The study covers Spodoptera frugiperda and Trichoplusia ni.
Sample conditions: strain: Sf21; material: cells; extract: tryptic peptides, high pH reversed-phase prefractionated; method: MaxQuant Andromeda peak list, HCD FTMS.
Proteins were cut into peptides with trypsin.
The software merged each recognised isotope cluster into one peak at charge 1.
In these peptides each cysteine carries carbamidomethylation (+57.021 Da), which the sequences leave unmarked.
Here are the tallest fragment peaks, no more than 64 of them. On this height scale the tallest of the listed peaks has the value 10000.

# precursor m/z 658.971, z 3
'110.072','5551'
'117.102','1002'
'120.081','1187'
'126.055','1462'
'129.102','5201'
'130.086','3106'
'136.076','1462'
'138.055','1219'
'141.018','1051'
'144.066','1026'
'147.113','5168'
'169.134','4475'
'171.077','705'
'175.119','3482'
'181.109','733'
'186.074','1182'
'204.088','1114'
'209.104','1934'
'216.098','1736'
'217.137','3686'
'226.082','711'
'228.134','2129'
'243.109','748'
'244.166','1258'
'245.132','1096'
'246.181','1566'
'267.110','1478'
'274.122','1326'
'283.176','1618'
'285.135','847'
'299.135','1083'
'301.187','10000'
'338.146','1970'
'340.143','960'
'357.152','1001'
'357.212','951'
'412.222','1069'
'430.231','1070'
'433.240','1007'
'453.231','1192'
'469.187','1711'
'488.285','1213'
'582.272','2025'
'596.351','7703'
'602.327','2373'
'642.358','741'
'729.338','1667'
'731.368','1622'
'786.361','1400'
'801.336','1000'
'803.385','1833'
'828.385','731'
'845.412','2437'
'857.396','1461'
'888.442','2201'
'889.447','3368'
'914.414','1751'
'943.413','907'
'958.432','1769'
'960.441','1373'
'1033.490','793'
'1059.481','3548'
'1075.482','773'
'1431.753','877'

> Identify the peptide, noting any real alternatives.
{"IMAHEFGQTDNENNQVK": "99%"}

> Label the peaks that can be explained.
110.072 is imm(H) | 120.081 is imm(F) | 129.102 is y1-18 | 130.086 is y1-17 | 147.113 is y1 | 217.137 is a2 | 245.132 is b2 | 246.181 is y2 | 338.146 is internal-AHE | 340.143 is internal-MAH | 357.152 is internal-NNQ | 357.212 is y3-17 | 453.231 is b4 | 469.187 is internal-MAHE | 488.285 is y4 | 582.272 is b5 | 602.327 is y5 | 729.338 is b6 | 731.368 is y6 | 786.361 is b7 | 801.336 is b14(2+) | 828.385 is y7-17 | 845.412 is y7 | 914.414 is b8 | 943.413 is y8-17 | 960.441 is y8

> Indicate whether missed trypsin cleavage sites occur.
There are none.

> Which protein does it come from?
Uncharacterized protein LOC118267616 (LOC118267616, A0A9R0D2B5, Spodoptera frugiperda), residues 984 to 1000 (not unique: other genes encoding it, 1).

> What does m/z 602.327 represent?
That peak, m/z 602.327, is y5: the last 5 residues (NNQVK), charge 1+.